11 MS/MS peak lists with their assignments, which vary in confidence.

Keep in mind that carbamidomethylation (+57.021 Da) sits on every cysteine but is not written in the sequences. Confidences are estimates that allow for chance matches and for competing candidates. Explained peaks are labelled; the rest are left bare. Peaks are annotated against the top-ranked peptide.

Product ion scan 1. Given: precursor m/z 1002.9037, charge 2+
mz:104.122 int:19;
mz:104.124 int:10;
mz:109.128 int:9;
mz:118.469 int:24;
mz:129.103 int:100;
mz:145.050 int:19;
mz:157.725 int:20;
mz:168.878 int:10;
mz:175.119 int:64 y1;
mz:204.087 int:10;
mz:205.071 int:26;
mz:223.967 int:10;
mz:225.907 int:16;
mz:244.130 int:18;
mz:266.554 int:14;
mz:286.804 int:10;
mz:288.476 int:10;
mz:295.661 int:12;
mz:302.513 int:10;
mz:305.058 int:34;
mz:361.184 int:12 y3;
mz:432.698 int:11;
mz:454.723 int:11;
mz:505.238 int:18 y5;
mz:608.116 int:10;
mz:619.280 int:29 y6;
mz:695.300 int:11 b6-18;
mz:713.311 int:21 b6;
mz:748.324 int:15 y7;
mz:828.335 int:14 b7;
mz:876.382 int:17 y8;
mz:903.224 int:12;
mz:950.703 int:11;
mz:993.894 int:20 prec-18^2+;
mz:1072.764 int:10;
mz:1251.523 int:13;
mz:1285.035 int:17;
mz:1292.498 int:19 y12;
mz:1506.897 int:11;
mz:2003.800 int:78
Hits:
  [-17.0265]-QTEDKQDADDQENGSGER (confidence 0.90)
Protein: Guanine nucleotide-binding protein-like 3 (Gnl3, Q8CI11)
Taxon: Mus musculus
Residues whose order the peaks leave open: Q1-Q6, A8-D10, G14-S15, G16-E17

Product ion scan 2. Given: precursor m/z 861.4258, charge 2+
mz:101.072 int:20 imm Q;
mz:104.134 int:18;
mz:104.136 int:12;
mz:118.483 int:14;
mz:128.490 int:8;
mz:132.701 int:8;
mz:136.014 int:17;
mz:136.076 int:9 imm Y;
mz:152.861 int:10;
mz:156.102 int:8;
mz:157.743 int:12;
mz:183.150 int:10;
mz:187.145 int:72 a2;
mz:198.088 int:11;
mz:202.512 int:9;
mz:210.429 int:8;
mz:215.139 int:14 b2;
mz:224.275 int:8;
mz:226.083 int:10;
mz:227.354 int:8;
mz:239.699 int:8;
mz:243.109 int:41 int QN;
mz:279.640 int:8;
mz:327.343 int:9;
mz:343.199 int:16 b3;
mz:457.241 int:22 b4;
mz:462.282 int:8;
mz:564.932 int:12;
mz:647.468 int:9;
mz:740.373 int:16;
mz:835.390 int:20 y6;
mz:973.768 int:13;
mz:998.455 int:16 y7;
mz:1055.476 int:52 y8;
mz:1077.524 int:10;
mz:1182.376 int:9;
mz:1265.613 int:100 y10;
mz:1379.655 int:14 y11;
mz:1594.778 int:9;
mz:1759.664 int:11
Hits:
  TIQNPIGYMWNTQR (confidence 0.90)
Protein: U3 small nucleolar RNA-associated protein 14 homolog B (Utp14b, Q6EJB6)
Taxon: Mus musculus
Residues whose order the peaks leave open: T1-I2, P5-I6, M9-R14

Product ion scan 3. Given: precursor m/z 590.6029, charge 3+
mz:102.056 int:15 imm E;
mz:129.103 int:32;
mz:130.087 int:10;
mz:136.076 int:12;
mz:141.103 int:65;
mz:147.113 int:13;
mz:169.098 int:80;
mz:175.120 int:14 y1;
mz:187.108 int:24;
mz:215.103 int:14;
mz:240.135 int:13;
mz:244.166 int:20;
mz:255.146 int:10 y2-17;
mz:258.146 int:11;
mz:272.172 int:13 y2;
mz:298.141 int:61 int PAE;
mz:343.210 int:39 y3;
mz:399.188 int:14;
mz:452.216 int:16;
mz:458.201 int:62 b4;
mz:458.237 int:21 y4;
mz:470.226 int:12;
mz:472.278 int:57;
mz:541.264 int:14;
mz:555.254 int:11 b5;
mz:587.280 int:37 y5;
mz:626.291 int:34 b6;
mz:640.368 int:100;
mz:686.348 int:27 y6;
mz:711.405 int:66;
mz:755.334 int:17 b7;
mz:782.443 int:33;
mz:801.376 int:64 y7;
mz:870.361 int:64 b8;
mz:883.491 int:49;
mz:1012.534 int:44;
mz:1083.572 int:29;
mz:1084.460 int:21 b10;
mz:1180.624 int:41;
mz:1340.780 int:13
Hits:
  RADDPAEDVDVEDAPR (confidence 0.99)
Protein: Histone-lysine N-methyltransferase NSD2 (Nsd2, Q8BVE8)
Taxon: Mus musculus
Residues whose order the peaks leave open: R1-D4

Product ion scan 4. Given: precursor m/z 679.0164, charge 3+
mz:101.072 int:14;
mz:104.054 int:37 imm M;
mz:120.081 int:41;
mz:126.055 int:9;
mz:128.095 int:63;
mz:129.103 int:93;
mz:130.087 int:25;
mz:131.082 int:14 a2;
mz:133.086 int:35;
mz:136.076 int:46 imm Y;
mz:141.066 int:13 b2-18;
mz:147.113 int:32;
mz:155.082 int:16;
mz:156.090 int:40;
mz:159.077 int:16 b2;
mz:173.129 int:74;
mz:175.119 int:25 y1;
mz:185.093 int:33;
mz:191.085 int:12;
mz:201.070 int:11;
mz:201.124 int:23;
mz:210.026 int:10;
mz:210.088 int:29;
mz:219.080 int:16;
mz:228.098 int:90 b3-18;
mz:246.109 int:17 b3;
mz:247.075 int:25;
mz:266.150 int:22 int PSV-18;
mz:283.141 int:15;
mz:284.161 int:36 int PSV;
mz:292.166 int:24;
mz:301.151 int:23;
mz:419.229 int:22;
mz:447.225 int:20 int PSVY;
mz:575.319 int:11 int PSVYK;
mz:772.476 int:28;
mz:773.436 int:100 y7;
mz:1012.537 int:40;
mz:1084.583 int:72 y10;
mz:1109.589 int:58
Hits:
  GTSMPSVYKPVDPSLGLMR (confidence 0.90)
Protein: PHD and RING finger domain-containing protein 1 (Phrf1, A6H619)
Taxon: Mus musculus
Residues whose order the peaks leave open: G1-T2, M4-K9, P10-D12, P13-M18

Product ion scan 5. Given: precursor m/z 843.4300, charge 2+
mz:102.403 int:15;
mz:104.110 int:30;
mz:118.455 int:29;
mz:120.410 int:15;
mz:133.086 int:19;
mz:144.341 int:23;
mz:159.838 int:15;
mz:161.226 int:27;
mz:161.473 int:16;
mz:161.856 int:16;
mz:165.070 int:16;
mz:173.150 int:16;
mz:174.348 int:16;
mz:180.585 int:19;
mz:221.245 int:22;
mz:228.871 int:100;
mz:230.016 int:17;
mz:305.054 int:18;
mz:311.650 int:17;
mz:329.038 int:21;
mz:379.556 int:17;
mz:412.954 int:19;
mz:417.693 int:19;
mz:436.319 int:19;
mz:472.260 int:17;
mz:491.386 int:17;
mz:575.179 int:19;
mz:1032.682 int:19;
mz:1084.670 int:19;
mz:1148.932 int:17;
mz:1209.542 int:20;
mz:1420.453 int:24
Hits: not identified

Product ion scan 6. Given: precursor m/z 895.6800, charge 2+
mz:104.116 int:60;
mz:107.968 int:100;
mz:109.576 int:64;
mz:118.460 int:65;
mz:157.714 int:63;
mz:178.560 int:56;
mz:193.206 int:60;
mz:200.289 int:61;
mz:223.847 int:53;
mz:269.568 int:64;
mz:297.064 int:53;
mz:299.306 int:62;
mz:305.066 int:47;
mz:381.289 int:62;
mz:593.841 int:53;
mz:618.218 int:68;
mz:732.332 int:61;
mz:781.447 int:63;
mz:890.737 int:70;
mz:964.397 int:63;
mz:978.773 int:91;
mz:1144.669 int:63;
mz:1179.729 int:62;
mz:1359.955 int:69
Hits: unknown

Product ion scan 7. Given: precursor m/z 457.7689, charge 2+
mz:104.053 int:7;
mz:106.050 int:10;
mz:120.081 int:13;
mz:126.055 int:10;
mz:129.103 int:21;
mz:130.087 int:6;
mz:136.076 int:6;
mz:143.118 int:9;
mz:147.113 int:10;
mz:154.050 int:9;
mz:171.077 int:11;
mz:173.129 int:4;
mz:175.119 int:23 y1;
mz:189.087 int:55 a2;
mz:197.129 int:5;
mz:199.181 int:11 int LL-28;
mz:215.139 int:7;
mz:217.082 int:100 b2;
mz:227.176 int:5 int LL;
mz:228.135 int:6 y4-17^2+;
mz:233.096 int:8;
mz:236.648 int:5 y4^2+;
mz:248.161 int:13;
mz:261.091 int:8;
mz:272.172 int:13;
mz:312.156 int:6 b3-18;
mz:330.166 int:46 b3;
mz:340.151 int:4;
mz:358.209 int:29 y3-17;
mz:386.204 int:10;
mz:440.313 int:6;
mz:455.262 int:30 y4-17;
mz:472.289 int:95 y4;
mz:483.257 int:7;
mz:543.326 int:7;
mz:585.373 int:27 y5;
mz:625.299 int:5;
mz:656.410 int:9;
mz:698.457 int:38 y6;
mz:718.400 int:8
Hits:
  SELLPTVR (confidence 0.65)
  anything else (confidence 0.35)

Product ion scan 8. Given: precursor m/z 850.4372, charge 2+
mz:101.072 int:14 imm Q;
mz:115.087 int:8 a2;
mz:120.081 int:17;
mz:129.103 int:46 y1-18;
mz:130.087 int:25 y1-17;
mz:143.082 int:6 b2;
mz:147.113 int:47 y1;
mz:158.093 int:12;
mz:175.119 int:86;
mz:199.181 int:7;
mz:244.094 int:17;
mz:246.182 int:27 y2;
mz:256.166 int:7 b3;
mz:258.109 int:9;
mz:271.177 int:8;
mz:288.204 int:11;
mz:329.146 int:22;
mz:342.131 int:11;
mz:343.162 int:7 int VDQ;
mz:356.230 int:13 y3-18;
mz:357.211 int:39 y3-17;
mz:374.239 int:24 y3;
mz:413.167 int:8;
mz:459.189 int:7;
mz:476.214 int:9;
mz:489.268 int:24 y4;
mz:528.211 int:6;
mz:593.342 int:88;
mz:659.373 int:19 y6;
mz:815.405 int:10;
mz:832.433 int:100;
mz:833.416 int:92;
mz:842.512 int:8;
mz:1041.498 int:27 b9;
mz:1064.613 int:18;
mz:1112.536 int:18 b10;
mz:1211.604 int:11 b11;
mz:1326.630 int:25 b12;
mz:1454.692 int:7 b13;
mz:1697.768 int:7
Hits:
  AALEQREQDAVDQVK (confidence 0.95)
Protein: Tripartite motif-containing protein 29 (Trim29, Q8R2Q0)
Taxon: Mus musculus
Residues whose order the peaks leave open: E4-D9

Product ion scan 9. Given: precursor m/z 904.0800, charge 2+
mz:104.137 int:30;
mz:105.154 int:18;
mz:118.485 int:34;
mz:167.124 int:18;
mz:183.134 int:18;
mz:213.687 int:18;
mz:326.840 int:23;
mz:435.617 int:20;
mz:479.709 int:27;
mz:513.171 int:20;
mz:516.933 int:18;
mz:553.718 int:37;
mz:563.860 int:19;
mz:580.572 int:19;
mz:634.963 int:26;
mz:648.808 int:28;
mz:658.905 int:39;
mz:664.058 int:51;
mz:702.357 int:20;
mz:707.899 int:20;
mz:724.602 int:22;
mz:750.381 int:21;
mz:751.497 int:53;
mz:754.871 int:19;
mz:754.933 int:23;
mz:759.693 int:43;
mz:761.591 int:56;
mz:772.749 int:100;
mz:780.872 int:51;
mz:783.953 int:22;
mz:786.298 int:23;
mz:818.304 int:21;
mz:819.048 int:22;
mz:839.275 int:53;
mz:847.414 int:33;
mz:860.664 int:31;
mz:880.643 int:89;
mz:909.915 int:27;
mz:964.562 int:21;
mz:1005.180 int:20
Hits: no confident match

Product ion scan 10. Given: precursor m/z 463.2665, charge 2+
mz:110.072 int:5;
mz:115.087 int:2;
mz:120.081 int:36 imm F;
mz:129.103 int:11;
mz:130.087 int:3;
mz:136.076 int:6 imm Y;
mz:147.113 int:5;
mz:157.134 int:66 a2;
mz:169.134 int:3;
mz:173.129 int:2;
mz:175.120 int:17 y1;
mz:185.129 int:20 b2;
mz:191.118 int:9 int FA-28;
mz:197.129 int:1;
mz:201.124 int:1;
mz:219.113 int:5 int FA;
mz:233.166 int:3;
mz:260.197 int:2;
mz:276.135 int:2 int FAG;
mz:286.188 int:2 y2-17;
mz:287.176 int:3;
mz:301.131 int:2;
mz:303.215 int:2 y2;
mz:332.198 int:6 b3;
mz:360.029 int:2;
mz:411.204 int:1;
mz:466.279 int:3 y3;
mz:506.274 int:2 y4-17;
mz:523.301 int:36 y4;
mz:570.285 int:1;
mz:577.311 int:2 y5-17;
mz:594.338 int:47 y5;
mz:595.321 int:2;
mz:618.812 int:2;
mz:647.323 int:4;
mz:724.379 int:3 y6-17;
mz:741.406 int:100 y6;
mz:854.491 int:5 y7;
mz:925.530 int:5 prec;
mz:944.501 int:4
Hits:
  AIFAGYKR (confidence 0.99)
Protein: Large ribosomal subunit protein eL33 (Rpl35a, O55142)
Taxon: Mus musculus
Residues whose order the peaks leave open: none

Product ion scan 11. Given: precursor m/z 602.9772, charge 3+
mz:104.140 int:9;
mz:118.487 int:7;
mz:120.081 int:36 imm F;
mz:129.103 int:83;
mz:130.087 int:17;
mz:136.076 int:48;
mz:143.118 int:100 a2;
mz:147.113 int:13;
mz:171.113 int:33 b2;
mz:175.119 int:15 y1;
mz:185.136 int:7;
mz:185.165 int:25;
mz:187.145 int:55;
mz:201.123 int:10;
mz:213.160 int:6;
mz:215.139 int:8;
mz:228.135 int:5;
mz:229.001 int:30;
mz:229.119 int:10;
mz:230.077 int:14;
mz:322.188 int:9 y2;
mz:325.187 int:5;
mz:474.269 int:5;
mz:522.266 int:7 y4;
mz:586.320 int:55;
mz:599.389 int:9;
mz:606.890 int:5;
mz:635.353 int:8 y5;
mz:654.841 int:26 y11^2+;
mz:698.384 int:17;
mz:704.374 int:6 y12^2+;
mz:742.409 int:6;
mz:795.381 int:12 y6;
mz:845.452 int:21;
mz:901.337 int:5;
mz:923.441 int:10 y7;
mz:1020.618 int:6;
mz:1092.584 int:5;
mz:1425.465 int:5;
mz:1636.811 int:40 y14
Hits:
  AVNDVSGLKQCLAEFR (confidence 0.99)
Protein: Probable rRNA-processing protein EBP2 (Ebna1bp2, Q9D903)
Taxon: Mus musculus
Residues whose order the peaks leave open: A1-V2, N3-D4, S6-K9, A13-E14

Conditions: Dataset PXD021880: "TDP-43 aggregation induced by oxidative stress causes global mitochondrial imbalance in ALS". This sample is of Mus musculus origin. Protease for the digest: trypsin. The mass spectrometer used for acquisition was Q Exactive HF. Fragments with a clear isotope pattern were recalculated as singly charged ions.